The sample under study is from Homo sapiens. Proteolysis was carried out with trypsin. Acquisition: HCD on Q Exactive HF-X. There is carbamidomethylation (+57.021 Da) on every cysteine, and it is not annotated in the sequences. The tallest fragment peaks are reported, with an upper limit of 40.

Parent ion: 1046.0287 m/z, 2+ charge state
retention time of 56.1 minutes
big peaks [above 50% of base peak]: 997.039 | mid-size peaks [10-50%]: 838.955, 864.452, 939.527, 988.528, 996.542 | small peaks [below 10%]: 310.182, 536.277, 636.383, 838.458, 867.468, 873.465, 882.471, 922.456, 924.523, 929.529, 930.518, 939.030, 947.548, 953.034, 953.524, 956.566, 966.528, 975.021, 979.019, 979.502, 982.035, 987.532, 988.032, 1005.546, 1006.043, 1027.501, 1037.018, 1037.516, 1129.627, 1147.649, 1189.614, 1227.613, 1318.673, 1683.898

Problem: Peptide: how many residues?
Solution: Length: 17 residues.

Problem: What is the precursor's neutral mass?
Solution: By the relation M = (m/z − 1.00728) × 2, M is 2090.043 Da.

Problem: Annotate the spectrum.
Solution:
m/z 310.18: y(2)
m/z 536.28: y(4)
m/z 864.45: y(7)
m/z 1189.61: y(10)
m/z 1318.67: y(11)
m/z 838.96: y(14)²⁺
m/z 922.46: y(15)²⁺
m/z 1227.61: b(10)
m/z 873.47: y(15)-H3PO4²⁺
m/z 939.53: y(16)-H3PO4²⁺
m/z 979.50: y(16)-H2O²⁺
m/z 1129.63: b(10)-H3PO4
m/z 1683.90: b(15)-H3PO4
m/z 997.04: p-H3PO4²⁺
m/z 1037.02: p-H2O²⁺
m/z 1037.52: p-NH3²⁺

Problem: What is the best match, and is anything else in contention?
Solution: DK[+4.0251]S[+79.9663]PVR[+6.0201]EPIDNLTPEER[+6.0201]
Assignment confidence: 0.99

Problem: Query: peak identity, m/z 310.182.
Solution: The peak at m/z 310.182 belongs to y(2), i.e. the last 2 residues (ER), charge 1+.

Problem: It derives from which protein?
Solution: RNA-binding protein 39 (RBM39, Q14498), residues 134 to 150.

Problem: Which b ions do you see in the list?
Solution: b10.

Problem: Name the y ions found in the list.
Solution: y2, y4, y7, y10, y11, y14 and y15.